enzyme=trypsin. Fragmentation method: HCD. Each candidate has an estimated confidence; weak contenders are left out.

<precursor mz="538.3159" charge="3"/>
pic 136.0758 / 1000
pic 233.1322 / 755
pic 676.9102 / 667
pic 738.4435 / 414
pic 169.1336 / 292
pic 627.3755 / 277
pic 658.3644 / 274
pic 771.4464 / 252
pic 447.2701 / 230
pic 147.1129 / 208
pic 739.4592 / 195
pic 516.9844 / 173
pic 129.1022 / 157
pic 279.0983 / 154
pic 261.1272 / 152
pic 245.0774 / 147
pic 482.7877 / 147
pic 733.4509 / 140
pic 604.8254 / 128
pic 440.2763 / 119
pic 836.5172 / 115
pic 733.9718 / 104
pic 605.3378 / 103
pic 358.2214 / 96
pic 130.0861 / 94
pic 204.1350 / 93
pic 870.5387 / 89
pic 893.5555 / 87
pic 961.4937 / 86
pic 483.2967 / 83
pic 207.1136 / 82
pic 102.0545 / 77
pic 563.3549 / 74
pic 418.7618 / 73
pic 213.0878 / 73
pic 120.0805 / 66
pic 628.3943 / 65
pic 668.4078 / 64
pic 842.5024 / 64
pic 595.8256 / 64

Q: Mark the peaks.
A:
147.1129  y1+
204.1350  y2+
658.3644  y6+
771.4464  y7+
627.3755  y11++
676.9102  y12++
733.4509  y13++
261.1272  b2+
842.5024  b7+
129.1022  y1-H2O+
130.0861  y1-NH3+
233.1322  a2+
516.9844  prec-CH4SO+++

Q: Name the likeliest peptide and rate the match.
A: {"M(ox)IVQRVVLNSRPGK": "confident"}